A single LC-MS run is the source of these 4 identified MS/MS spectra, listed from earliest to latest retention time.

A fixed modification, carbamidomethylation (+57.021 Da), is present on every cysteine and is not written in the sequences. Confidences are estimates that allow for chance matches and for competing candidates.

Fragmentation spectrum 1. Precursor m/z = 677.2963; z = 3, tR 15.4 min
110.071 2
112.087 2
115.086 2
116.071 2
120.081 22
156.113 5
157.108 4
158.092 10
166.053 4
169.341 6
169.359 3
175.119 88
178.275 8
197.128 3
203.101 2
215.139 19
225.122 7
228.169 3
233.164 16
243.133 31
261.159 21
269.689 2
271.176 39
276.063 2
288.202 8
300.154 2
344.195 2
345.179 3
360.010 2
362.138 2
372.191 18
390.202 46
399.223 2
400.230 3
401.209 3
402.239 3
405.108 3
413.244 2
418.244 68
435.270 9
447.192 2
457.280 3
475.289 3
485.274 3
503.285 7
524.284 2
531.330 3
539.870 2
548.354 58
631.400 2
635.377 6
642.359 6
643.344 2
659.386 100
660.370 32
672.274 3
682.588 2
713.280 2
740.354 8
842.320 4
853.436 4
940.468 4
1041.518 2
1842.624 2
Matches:
1) HTSQSGDEM[Oxidation]TSLSEYVSR | good, 90%
Mods: oxidation on M9
Formula: C81H128N24O35S
Precursor mass error: -1.2 ppm
Residues the ladder does not order: H1-D7, S13-E14, Y15-S17
Peak annotations: imm(H) = 110.071, imm(R-NH3) = 112.087, y1-H2O = 157.108, y1-NH3 = 158.092, y1 = 175.119, y3-NH3 = 344.195, y4 = 524.284, b7 = 713.280, y6 = 740.354, b8 = 842.320, y7 = 853.436, y8 = 940.468, y9 = 1041.518

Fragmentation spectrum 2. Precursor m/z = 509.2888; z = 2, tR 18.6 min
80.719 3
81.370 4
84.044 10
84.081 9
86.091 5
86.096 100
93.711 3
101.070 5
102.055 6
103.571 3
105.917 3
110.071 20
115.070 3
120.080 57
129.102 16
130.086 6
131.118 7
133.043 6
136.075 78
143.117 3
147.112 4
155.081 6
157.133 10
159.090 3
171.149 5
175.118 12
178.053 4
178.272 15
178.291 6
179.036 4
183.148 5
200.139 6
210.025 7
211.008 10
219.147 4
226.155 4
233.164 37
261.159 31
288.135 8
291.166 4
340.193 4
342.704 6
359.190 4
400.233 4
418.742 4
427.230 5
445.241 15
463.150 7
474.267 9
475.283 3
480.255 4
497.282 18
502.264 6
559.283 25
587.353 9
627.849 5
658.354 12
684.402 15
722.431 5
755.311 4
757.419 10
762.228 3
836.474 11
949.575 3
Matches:
1) IFVVGGPGSGK | firm, 99%
Mods: none
Formula: C47H76N12O13
Precursor mass error: -2.4 ppm
Residues the ladder does not order: I1-F2, P7-G8, S9-G10
Peak annotations: imm(K-NH3) = 84.081, imm(L/I) = 86.096, imm(F) = 120.080, y1-H2O = 129.102, y1-NH3 = 130.086, y1 = 147.112, internal GP = 155.081, a2 = 233.164, b2 = 261.159, y3 = 291.166, y5-H2O = 427.230, y5 = 445.241, y6 = 502.264, y7 = 559.283, y8 = 658.354, y9 = 757.419

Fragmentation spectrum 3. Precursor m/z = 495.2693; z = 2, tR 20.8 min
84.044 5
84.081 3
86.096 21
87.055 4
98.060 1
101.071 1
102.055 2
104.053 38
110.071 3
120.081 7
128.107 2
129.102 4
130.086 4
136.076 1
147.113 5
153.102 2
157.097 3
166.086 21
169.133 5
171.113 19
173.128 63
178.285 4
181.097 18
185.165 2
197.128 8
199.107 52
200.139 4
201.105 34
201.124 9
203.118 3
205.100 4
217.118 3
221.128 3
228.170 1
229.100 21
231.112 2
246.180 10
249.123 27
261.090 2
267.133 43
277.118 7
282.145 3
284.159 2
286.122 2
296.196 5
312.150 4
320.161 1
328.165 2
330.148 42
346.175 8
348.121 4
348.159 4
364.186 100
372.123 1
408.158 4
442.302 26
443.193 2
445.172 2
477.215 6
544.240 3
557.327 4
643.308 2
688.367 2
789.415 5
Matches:
1) SLTMDPVVK | good, 90%
Mods: none
Formula: C43H76N10O14S
Precursor mass error: -2.3 ppm
Residues the ladder does not order: S1-L2, P6-V7
Peak annotations: imm(K-NH3) = 84.081, imm(L/I) = 86.096, imm(M) = 104.053, y1-H2O = 129.102, y1-NH3 = 130.086, y1 = 147.113, a2 = 173.128, b2 = 201.124, y2-H2O = 228.170, y2 = 246.180, b3-H2O = 284.159, internal PVV = 296.196, internal LTM = 346.175, internal TMD = 348.121, y4 = 442.302, internal MDPV = 443.193, internal TMDP = 445.172, y5 = 557.327, y6 = 688.367, y7 = 789.415

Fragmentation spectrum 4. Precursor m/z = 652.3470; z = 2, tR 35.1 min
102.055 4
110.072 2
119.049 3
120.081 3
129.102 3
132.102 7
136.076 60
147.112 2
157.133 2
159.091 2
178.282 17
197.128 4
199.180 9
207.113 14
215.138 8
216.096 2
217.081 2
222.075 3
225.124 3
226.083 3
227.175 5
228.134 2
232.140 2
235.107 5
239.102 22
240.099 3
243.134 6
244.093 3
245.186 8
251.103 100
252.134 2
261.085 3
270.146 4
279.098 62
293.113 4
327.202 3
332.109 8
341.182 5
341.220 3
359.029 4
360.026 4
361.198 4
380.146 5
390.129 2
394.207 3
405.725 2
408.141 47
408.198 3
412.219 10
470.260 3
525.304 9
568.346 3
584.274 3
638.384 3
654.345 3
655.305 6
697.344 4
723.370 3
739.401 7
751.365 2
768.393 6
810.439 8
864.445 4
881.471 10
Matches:
1) IINEPTAAAIAYG | good, 90%
Mods: none
Formula: C59H94N14O19
Precursor mass error: -1.9 ppm
Residues the ladder does not order: P5-A7, I10-A11, Y12-G13
Peak annotations: imm(E) = 102.055, imm(Y) = 136.076, a2 = 199.180, b2 = 227.175, y2 = 239.102, internal PTA-H2O = 252.134, internal PTA = 270.146, internal AAAI = 327.202, internal PTAA = 341.182, b3 = 341.220, internal PTAAA = 412.219, b4 = 470.260, internal PTAAAI = 525.304, b7 = 739.401, b8 = 810.439, b9-NH3 = 864.445, b9 = 881.471

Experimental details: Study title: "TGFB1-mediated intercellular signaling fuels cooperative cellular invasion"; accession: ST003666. The sample analysed here came from Homo sapiens. Conditioned media from leader and follower cultures; label-free LC-MS/MS proteomics on Orbitrap Fusion Lumos, searched against human UniProtKB/Swiss-Prot. Sample details: material: conditioned medium; strain: leader subpopulation. Protein cleavage by trypsin. Precursors were fragmented using HCD; instrument: Thermo Orbitrap Fusion Lumos Tribrid.